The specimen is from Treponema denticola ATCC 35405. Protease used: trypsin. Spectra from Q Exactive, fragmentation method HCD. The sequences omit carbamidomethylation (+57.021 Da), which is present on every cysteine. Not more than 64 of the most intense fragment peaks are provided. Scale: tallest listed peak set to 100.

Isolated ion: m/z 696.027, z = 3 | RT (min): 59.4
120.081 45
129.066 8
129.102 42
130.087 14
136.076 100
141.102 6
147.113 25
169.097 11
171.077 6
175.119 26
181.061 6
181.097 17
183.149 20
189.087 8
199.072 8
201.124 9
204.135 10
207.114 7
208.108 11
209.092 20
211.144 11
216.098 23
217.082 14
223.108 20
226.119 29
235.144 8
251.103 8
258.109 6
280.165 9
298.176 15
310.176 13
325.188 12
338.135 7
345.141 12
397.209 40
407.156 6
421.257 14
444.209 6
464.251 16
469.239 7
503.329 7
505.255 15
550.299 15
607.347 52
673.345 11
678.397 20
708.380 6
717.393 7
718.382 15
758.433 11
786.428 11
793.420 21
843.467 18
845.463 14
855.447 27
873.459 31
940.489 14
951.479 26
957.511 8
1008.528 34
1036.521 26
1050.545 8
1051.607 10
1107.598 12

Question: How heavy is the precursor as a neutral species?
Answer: Using (m/z − 1.00728) × 3, the mass is 2085.059 Da.

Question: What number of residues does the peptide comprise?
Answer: Residue count: 18.

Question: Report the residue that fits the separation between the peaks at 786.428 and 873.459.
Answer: Gap: 87.031 | Match: serine (S) | Residue mass: 87.032

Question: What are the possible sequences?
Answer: {"FSNRPALSYVSEQPISYK": "99%"}

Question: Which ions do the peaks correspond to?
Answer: y1+ (147.113); y2+ (310.176); y3+ (397.209); y5+ (607.347); y8+ (951.479); y9+ (1050.545); b4+ (505.255); b6+ (673.345); b7+ (786.428); b8+ (873.459); b9+ (1036.521); y1-H2O+ (129.102); y1-NH3+ (130.087); y6-H2O+ (717.393); y6-NH3+ (718.382); b8-H2O+ (855.447); a2+ (207.114); a7+ (758.433); a8+ (845.463); a9+ (1008.528); internal PA-CO (141.102); internal PA (169.097); internal PI-CO (183.149); internal SE-CO (189.087); internal SE-H2O (199.072); internal LS (201.124); internal PI (211.144); internal SE (217.082); internal SY-CO (223.108); internal QP (226.119); internal SY (251.103); internal EQ (258.109); internal PIS-H2O (280.165); internal PIS (298.176); internal SEQ (345.141); internal VSEQ (444.209); immonium F (120.081); immonium Y (136.076)

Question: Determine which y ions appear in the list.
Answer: y1, y2, y3, y5, y8 and y9.

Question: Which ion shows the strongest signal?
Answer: mz=136.076; ion=immonium Y; description=the immonium ion of tyrosine

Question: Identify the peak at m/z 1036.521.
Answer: mz=1036.521; ion=b9+; description=the first 9 residues (FSNRPALSY), charge 1+

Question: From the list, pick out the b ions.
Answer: b4, b6, b7, b8 and b9.